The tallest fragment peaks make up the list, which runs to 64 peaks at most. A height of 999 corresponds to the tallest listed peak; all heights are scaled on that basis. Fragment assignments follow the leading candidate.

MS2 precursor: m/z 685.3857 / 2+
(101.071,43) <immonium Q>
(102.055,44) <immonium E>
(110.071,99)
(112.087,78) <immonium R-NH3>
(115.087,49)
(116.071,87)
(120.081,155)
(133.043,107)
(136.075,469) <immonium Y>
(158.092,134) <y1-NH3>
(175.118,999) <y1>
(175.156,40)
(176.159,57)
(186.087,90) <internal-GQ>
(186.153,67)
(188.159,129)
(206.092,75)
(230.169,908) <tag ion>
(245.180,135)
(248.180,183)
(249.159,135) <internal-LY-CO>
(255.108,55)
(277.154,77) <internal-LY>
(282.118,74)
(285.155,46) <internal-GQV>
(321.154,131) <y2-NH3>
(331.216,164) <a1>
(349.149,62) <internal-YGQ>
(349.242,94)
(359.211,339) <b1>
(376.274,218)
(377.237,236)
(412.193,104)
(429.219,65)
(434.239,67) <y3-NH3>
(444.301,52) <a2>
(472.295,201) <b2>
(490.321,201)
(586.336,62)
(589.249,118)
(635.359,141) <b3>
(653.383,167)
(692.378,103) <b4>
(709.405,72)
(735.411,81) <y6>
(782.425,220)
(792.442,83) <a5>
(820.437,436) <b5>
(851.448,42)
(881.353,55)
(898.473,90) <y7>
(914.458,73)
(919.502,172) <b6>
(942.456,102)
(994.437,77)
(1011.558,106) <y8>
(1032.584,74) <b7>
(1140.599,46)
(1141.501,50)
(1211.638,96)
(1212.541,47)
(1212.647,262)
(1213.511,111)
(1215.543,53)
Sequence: (tmt)-ELYGQVLYR (99%)
PTMs: a TMT 6/10/11-plex tag on the N-terminus | Mass error: -2.6 ppm | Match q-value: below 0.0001 | From protein: Signal recognition particle subunit SRP72 (Srp72, F8VQC1) | Measured neutral mass: 1368.757 Da

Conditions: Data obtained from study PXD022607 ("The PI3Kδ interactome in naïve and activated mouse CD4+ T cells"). The sample is from Mus musculus. Conditions of this sample: material: CD4+ T cell blasts; extract: streptavidin affinity purification; mixed: p110δ-AviTag vs control pull-down, unstimulated vs TCR-stimulated. Digestion enzyme: trypsin. The instrument was Q Exactive Plus, and the fragmentation method was HCD.